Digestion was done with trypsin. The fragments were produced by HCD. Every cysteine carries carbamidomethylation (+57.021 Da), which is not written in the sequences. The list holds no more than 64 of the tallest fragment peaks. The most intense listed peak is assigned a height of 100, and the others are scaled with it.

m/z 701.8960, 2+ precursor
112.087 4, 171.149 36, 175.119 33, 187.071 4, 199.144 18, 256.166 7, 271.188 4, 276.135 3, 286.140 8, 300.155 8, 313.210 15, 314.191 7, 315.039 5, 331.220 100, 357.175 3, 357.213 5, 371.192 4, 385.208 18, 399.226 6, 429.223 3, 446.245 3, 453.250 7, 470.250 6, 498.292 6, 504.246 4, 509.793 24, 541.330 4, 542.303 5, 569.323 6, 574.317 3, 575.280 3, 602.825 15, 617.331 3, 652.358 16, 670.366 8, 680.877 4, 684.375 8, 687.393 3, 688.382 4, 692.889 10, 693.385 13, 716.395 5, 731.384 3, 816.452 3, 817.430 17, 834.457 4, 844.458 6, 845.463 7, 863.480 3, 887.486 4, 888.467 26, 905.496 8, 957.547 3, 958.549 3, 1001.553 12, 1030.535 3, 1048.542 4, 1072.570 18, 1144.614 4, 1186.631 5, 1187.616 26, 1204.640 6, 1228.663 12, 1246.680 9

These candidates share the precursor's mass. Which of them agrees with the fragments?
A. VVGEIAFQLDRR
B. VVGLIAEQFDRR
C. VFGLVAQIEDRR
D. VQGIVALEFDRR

A.

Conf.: 99%
Identified fragments:
112.087	R-NH3 immonium
171.149	a2
175.119	y1
187.071	int. GE
199.144	b2
256.166	b3
276.135	int. FQ
286.140	int. VGE
300.155	int. GEI
313.210	y2-H2O
314.191	y2-NH3
331.220	y2
357.175	int. QLD
357.213	a4
371.192	int. GEIA
385.208	b4
399.226	int. VGEI
429.223	y3-NH3
446.245	y3
453.250	y7^2+
498.292	b5
504.246	int. FQLD
509.793	y8^2+
542.303	y4-NH3
569.323	b6
574.317	y9^2+
602.825	y10^2+
652.358	y11^2+
670.366	y5-NH3
687.393	y5
692.889	p-H2O^2+
693.385	p-NH3^2+
716.395	b7
816.452	y6-H2O
817.430	y6-NH3
834.457	y6
844.458	b8
845.463	b8 iso1
887.486	y7-H2O
888.467	y7-NH3
905.496	y7
957.547	b9
958.549	b9 iso1
1001.553	y8-NH3
1072.570	b10
1186.631	y10-H2O
1187.616	y10-NH3
1204.640	y10
1228.663	b11